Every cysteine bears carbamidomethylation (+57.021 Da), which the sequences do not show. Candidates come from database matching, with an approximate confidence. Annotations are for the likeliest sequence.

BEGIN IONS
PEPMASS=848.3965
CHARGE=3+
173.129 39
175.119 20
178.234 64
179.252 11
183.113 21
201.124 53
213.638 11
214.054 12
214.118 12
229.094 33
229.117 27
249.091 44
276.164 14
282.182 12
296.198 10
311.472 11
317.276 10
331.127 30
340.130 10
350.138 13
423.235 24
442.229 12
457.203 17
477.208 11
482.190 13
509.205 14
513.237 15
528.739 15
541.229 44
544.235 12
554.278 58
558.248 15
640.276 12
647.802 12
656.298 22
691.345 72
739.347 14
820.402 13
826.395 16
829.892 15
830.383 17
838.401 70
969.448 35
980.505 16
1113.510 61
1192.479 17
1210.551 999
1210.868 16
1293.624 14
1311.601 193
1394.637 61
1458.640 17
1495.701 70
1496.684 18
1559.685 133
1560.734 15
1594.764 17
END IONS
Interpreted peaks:
y(1) +R: 175.119
y(2) +T: 276.164
y(3) +F: 423.235
y(4) +M: 554.278
y(5) +H: 691.345
y(6) +F: 838.401
y(7) +M: 969.448
y(8)^2 +S: 528.739
y(9) +G: 1113.510
y(10) +P: 1210.551
y(11) +T: 1311.601
y(11)^2: 656.298
y(12) +M(ox): 1458.640
y(13) +T: 1559.685
y(14)^2 +V: 829.892
b(2) +LS: 201.124
b(5) +ENN: 558.248
y(6)-H2O: 820.402
y(12)-CH4SO: 1394.637
y(14)-CH4SO: 1594.764
b(2)-H2O: 183.113
b(5)-NH3: 541.229
a(2): 173.129
internal NV: 214.118
internal NN: 229.094
internal VE: 229.117
internal TM(ox): 249.091
internal SEN: 331.127
internal TM(ox)T: 350.138
internal NVEV: 442.229
internal ENNV: 457.203
Best hit: LSENNVEVVTM(ox)TPGSMFHMFTR
Probability: 99%
Also possible: none found
Mods: oxidation on M11
Calculated monoisotopic mass: 2542.1655 Da
Mass error: +0.9 ppm
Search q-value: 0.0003
Precursor neutral mass: 2542.168 Da
Order taken from the database: L1-S2, E3-N5, V6-V8

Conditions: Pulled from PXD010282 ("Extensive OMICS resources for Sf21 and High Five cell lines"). The study's record names Spodoptera frugiperda and Trichoplusia ni. Conditions of this sample: strain: High Five; material: cells; extract: tryptic peptides, high pH reversed-phase prefractionated; method: MaxQuant Andromeda peak list, HCD FTMS. Protein cleavage by trypsin. The peak lists were processed by MaxQuant, which moves fragments of known charge to their 1+ m/z.